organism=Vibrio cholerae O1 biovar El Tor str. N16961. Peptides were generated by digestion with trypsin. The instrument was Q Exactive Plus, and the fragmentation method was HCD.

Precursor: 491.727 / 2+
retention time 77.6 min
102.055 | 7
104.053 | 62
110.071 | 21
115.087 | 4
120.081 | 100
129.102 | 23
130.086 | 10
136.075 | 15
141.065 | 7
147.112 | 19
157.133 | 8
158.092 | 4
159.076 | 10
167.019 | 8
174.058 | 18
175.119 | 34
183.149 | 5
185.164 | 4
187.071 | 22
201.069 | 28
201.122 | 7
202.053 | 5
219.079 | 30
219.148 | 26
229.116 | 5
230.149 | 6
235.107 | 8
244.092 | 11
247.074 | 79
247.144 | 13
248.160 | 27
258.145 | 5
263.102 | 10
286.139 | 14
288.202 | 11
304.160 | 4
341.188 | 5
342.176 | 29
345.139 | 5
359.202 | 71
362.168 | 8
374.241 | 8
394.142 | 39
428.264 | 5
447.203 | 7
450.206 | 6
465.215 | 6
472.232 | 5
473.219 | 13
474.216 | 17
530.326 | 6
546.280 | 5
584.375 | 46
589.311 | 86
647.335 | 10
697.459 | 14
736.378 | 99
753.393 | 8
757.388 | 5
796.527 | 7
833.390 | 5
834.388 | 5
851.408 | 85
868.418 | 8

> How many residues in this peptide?
The peptide has 8 residues.

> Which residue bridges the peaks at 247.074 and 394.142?
Delta = 147.068; match: phenylalanine (F) (residue mass 147.068).

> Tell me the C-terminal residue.
It is arginine (R).

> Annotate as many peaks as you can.
175.12 y1 | 359.20 y3 | 589.31 y5 | 736.38 y6 | 851.41 y7 | 247.07 b2 | 394.14 b3 | 158.09 y1-NH3 | 341.19 y3-H2O | 342.18 y3-NH3 | 472.23 y4-H2O | 473.22 y4-NH3 | 833.39 y7-H2O | 219.08 a2 | 219.15 int FV-CO | 235.11 int DF-CO | 247.14 int FV | 263.10 int DF | 362.17 int DFV | 104.05 immonium M | 120.08 immonium F

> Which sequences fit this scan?
MDFVMPSR 99%

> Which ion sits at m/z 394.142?
The m/z 394.142 peak is b3, meaning the first 3 residues (MDF), charge 1+.

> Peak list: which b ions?
b2 and b3.

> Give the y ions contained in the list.
y1, y3, y5, y6 and y7.